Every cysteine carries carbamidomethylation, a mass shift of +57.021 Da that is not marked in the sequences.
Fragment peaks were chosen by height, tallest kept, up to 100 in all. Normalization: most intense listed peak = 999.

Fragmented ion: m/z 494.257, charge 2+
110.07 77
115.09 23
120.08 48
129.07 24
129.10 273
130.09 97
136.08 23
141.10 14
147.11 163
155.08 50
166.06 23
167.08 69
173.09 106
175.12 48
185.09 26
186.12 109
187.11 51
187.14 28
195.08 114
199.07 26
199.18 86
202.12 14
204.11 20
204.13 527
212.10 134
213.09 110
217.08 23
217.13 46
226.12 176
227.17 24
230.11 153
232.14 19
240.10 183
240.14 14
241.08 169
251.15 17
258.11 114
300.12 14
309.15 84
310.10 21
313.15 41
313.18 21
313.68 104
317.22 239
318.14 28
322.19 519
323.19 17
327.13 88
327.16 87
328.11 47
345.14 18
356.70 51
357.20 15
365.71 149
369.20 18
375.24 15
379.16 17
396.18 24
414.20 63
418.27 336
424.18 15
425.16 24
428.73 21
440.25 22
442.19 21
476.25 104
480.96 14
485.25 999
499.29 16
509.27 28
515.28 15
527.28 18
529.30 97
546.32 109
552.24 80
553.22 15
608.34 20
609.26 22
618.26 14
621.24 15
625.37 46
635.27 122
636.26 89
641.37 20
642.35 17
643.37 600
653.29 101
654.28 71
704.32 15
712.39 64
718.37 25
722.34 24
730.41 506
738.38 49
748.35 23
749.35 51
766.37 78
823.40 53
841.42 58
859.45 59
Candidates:
1. QESPQTLGK: 0.99
Backbone bonds with an ion: 8 of 8
Protein match: DNA-binding protein REPIN1 (REPIN1, Q9BWE0)
Residues: 25-33
Species: Homo sapiens
Order not fixed by the main ion series: none
Assignments:
  129.10 y1-H2O+
  130.09 y1-NH3+
  147.11 y1+
  167.08 SP-H2O internal
  185.09 SP internal
  186.12 y2-H2O+
  187.11 y2-NH3+
  199.07 ES-H2O internal
  204.13 y2+
  217.08 ES internal
  226.12 PQ internal
  230.11 a2+
  240.10 b2-H2O+
  241.08 b2-NH3+
  258.11 b2+
  309.15 PQT-H2O internal
  313.15 SPQ internal
  313.18 y6-H2O++
  313.68 y6-NH3++
  317.22 y3+
  322.19 y6++
  327.13 b3-H2O+
  327.16 PQT internal
  328.11 b3-NH3+
  345.14 b3+
  356.70 y7-H2O++
  357.20 y7-NH3++
  365.71 y7++
  414.20 a4+
  418.27 y4+
  424.18 b4-H2O+
  425.16 b4-NH3+
  440.25 PQTL internal
  442.19 b4+
  485.25 parent-H2O++
  529.30 y5-NH3+
  546.32 y5+
  552.24 b5-H2O+
  553.22 b5-NH3+
  625.37 y6-H2O+
  643.37 y6+
  653.29 b6-H2O+
  712.39 y7-H2O+
  730.41 y7+
  766.37 b7-H2O+
  823.40 b8-H2O+
  859.45 y8+

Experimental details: The sample derives from Homo sapiens. Peptide fragmentation: HCD.